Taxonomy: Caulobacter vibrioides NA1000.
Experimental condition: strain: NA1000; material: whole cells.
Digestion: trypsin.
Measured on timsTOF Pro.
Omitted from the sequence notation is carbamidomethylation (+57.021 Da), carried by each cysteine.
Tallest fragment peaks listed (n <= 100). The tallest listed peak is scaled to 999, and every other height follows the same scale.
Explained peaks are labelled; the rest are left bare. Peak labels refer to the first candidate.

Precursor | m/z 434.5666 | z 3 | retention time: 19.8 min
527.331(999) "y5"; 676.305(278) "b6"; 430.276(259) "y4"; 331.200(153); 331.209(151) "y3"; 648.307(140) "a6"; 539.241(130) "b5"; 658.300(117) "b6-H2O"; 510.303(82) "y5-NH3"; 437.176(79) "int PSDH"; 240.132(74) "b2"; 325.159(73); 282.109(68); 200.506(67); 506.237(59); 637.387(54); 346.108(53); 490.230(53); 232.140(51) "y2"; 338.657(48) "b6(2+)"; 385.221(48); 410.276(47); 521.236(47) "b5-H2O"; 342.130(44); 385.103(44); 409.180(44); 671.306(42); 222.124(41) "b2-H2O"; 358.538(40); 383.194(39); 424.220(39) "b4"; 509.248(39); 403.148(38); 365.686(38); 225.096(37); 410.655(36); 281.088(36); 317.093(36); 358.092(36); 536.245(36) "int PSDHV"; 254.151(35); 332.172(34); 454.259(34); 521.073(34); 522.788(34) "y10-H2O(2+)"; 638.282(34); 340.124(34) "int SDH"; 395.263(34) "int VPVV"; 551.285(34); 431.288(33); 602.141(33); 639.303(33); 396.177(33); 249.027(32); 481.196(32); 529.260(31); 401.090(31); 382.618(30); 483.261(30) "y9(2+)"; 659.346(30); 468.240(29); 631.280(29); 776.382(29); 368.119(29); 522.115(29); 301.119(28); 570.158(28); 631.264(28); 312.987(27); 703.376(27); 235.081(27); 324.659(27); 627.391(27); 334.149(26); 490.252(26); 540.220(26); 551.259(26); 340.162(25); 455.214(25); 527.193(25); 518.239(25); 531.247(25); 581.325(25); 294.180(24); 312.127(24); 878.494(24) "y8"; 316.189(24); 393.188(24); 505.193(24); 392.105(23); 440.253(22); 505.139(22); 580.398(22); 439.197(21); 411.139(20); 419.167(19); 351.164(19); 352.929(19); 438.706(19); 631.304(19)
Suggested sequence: [Glu->pyro-Glu]-EKPSDHVPVVGR, probability 35%; alternatively other, probability 65%
Neutral mass: 1300.678 Da